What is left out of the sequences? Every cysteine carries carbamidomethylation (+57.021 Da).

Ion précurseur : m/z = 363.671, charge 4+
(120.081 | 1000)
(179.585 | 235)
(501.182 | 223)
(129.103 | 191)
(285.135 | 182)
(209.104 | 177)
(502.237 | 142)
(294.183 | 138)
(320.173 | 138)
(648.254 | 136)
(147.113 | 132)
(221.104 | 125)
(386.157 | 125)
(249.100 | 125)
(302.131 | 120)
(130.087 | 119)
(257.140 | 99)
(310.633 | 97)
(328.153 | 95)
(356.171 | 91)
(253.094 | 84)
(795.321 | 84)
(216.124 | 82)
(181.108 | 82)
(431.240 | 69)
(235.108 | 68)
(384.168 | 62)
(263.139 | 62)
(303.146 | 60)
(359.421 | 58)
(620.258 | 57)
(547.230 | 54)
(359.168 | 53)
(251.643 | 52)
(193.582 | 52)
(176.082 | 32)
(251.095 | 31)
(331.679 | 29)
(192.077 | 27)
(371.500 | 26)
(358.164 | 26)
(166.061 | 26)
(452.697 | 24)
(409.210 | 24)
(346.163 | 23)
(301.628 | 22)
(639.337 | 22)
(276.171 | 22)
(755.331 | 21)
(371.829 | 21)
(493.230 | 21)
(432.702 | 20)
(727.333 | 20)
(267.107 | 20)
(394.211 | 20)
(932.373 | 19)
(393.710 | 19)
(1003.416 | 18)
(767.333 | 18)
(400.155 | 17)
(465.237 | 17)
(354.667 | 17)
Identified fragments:
m/z 120.081: F immonium
m/z 129.103: y1-H2O
m/z 130.087: y1-NH3
m/z 147.113: y1
m/z 181.108: internal HA-CO
m/z 193.582: b3-H2O++
m/z 209.104: internal HA
m/z 216.124: y3++
m/z 249.100: b2-H2O
m/z 251.095: b4-H2O++
m/z 251.643: y4++
m/z 253.094: internal HD
m/z 257.140: internal FH-CO
m/z 267.107: b2
m/z 276.171: y2-H2O
m/z 285.135: internal FH
m/z 294.183: y2
m/z 320.173: y5++
m/z 346.163: internal HAH
m/z 356.171: internal FHA
m/z 359.168: p-H2O++++
m/z 359.421: p-H2O++++ isotope
m/z 386.157: b3-H2O
m/z 393.710: y6++
m/z 431.240: y3
m/z 493.230: internal FHAH
m/z 501.182: b4-H2O
m/z 547.230: internal HDFF
m/z 639.337: y5
m/z 648.254: b5-H2O
m/z 795.321: b6-H2O
m/z 932.373: b7-H2O
m/z 1003.416: b8-H2O
Suggested sequence: EHHDFFHAHFK, probability 0.99
Modified residues: none; Elemental formula: C69H86N20O16; Explained intensity: 71%; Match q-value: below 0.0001; Protein match: 6,7-dimethyl-8-ribityllumazine synthase 2 (ribH2, P61711); Position in protein: 124-134; Organism: Brucella abortus; Observed mass: 1450.655 Da; Order not fixed by the main ion series: E1-H2, H3-F5

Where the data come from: Organism of origin: Brucella abortus. Recorded for this sample: strain: 104-M; material: cells. The proteins were cleaved with trypsin. Instrument for these spectra: Q Exactive.